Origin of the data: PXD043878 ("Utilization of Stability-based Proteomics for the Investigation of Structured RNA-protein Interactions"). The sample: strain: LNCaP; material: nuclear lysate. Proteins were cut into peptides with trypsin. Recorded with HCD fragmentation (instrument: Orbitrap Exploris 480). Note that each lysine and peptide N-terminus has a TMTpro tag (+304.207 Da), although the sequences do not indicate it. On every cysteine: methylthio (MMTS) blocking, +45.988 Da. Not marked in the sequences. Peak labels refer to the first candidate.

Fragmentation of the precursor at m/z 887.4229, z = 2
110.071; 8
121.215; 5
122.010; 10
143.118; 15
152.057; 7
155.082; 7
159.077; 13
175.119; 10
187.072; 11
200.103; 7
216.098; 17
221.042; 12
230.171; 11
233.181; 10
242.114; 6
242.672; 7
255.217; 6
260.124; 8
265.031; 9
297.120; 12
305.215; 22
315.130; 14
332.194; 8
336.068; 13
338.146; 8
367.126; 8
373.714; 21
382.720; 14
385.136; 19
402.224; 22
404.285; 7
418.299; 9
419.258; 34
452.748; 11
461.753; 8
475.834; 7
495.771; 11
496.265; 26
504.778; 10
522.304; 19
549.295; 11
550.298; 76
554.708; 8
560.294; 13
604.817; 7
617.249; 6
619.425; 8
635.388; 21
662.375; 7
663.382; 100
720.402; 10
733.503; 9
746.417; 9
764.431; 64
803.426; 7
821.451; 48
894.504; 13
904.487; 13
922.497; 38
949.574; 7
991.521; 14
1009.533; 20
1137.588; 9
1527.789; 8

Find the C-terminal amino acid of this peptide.
L/I, leucine or isoleucine.

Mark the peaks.
663.382 -> b3, 550.298 -> b2, 764.431 -> b4, 821.451 -> b5, 922.497 -> b6, 419.258 -> b1, 305.215 -> whole tag, 635.388 -> a3, 1009.533 -> b7, 522.304 -> a2, 216.098 -> int(SQ), 991.521 -> b7-H2O, 315.130 -> int(QAD), 904.487 -> b6-H2O, 894.504 -> a6, 336.068 -> int(ADC), 159.077 -> int(TG), 221.042 -> int(CA), 187.072 -> int(AD), 265.031 -> int(DC), 746.417 -> b4-H2O, 1137.588 -> b8, 260.124 -> int(TGT), 200.103 -> int(QA), 242.114 -> int(TGT-H2O)

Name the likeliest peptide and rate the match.
NMITGTSQADCAVL 0.99

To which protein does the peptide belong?
Elongation factor 1-alpha 1 (EEF1A1, P68104), residues 101 to 114 (shared; other genes: 2).

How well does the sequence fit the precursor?
The mass error is -6.7 ppm, as the calculated m/z is 887.4289.